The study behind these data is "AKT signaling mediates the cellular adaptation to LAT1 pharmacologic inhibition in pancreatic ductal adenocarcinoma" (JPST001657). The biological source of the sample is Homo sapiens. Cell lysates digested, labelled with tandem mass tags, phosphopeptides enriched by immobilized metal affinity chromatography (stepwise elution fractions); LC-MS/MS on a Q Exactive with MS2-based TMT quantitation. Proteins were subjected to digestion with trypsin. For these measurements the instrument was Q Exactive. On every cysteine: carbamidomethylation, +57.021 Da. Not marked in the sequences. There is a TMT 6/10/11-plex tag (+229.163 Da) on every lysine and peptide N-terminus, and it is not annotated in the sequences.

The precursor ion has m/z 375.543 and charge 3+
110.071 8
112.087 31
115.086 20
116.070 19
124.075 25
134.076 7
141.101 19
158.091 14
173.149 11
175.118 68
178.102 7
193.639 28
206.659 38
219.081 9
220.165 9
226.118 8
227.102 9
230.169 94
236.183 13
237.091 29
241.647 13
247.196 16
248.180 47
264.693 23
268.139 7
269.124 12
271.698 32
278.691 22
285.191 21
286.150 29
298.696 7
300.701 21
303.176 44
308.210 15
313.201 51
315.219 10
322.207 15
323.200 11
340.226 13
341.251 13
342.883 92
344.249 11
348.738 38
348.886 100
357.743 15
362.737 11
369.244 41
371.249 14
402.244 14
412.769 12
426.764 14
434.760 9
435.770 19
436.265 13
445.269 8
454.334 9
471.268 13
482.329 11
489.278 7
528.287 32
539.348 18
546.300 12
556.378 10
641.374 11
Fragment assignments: intact tag 230.17, precursor-H3PO4+++ 342.88, y1 175.12, b4-H3PO4++ 313.20, y2 303.18, y5-H3PO4 528.29, imm. R-NH3 112.09, y2-NH3 286.15, b1++ 193.64, b3++ 278.69, b3-NH3 539.35, y3 402.24, y1-NH3 158.09, b6-H3PO4++ 426.76, y4-H3PO4 471.27, b5-H3PO4++ 362.74, b2-NH3 482.33, y6-H3PO4 641.37, b3 556.38
Proposed peptide: RLGS[+79.9663]VQR (firm)
Calculated monoisotopic mass: 1123.6066 Da
Intensity explained: 43%
Source protein: RNA ligase 1 (RLIG1, Q8N999)
Protein positions: 3-9
Residues whose order the peaks leave open: L2-G3